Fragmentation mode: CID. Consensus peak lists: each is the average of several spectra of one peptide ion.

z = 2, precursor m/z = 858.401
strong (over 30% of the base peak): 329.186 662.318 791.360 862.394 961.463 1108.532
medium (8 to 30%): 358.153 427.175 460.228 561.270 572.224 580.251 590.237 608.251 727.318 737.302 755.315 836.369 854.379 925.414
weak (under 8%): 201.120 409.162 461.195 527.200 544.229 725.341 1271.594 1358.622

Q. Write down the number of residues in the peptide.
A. 15 residues long.

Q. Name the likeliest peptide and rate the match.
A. EVESYFVAETTMPGR
Match probability: 0.99
Other possibilities: n/a

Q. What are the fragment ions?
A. [(201.120, "a2+"), (329.186, "y3+"), (358.153, "b3+"), (427.175, "b4-H2O+"), (460.228, "y4+"), (527.200, "ESYF internal"), (561.270, "y5+"), (580.251, "a5+"), (590.237, "b5-H2O+"), (608.251, "b5+"), (662.318, "y6+"), (727.318, "a6+"), (737.302, "b6-H2O+"), (755.315, "b6+"), (791.360, "y7+"), (836.369, "b7-H2O+"), (854.379, "b7+"), (862.394, "y8+"), (925.414, "b8+"), (961.463, "y9+"), (1108.532, "y10+"), (1271.594, "y11+"), (1358.622, "y12+")]

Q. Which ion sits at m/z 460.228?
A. m/z 460.228: y4+, the last 4 residues (MPGR), charge 1+.